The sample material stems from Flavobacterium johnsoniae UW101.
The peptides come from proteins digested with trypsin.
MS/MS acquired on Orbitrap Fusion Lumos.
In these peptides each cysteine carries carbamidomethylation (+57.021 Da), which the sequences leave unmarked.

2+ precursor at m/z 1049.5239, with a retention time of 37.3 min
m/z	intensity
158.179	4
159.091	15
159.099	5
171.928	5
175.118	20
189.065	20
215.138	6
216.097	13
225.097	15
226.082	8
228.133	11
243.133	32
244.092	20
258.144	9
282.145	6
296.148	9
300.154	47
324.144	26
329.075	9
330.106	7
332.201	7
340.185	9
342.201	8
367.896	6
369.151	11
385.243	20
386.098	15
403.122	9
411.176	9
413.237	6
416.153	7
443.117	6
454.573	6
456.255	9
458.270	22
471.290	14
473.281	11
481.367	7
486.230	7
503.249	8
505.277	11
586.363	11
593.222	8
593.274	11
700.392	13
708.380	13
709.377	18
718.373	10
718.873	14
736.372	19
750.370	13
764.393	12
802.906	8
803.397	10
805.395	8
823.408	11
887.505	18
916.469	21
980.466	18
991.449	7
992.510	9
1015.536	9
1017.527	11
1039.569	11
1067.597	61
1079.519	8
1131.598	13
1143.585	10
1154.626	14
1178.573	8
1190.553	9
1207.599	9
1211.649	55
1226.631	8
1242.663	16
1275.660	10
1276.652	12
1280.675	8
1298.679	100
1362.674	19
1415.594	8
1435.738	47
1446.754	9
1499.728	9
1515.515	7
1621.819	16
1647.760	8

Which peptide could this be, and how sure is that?
LEGIWHSGSPM(ox)GMIINAIR [95%]; else LEGIWHSGSPMGM(ox)IINAIR [5%]

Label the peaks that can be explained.
Imm-W 159.091 | y1 175.118 | a2 215.138 | b2 243.133 | b3-H2O 282.145 | b3 300.154 | internal HSGS 369.151 | a4 385.243 | internal WHS 411.176 | b4 413.237 | y4-NH3 456.255 | y4 473.281 | internal EGIW 486.230 | y5 586.363 | a6 708.380 | b6-H2O 718.373 | b6 736.372 | y14^2 750.370 | b7-H2O 805.395 | b7 823.408 | y8 887.505 | y9-NH3 1017.527 | y10-CH4SO 1067.597 | y10 1131.598 | y11-CH4SO 1154.626 | y12-CH4SO 1211.649 | y12 1275.660 | y13-CH4SO 1298.679 | y13 1362.674 | y14-CH4SO 1435.738 | y14 1499.728 | y15-CH4SO 1621.819

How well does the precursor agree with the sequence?
The theoretical m/z is 1049.5323, which gives an error of -8.0 ppm.

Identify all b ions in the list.
b2, b3, b4, b6 and b7.

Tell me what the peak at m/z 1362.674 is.
The peak at m/z 1362.674 is the ion y13, which here means the last 13 residues (SGSPMGMIINAIR), charge 1+.